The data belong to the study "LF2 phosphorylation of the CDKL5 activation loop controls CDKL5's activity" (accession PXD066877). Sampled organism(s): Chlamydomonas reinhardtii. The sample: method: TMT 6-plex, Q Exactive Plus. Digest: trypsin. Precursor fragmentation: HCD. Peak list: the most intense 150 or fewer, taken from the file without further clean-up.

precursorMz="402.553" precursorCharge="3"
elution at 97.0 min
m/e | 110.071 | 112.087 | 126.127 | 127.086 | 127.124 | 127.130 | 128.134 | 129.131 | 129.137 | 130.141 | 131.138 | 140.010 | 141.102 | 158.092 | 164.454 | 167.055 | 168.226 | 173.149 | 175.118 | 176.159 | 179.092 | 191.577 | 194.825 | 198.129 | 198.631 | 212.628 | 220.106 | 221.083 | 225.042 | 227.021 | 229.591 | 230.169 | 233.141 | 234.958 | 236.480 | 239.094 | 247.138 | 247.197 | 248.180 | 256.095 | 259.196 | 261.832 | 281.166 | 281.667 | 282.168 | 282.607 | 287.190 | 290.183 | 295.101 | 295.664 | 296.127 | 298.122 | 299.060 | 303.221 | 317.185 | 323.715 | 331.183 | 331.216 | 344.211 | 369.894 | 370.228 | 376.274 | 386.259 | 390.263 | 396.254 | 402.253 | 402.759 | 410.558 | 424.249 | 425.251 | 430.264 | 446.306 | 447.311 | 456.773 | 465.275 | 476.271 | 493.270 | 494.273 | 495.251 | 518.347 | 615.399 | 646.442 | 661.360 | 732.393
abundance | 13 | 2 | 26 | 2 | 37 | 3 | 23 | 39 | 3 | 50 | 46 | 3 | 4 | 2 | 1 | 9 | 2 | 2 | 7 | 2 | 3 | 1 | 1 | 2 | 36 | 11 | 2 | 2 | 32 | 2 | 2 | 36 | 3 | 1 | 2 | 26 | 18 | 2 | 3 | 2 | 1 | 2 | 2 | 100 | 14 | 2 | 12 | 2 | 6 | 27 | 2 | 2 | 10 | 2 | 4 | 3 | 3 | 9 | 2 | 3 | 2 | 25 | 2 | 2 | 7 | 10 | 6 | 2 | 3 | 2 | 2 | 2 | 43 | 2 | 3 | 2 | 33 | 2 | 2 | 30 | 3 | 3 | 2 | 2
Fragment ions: 376.274 y1, 447.311 y2, 518.347 y3, 615.399 y4, 287.190 b1, 424.249 b2, 212.628 b2++, 296.127 b3++, 493.270 b3-H3PO4, 247.138 b3-H3PO4++, 295.664 b4-H3PO4++, 661.360 b5-H3PO4, 331.183 b5-H3PO4++, 732.393 b6-H3PO4, 259.196 a1, 396.254 a2, 369.894 precursor-H3PO4+++, 110.071 imm(H), 230.169 tag ion, 126.127 reporter, 127.124 reporter, 127.130 reporter, 128.134 reporter, 129.131 reporter, 129.137 reporter, 130.141 reporter, 131.138 reporter, 370.228 precursor-H3PO4+++ 13C, 425.251 b2 13C, 494.273 b3-H3PO4 13C
Match: [+229.1629]-GHS[+79.9663]PAAK[+229.1629] 99%
PTMs: a TMT 6/10/11-plex tag on the N-terminus, phosphorylation on S3 and a TMT 6/10/11-plex tag on K7; Molecular formula: C44[13C]8H87N12[15N]2O16P; Matched intensity: 59%; Organism: Chlamydomonas reinhardtii; Observed mass: 1204.637 Da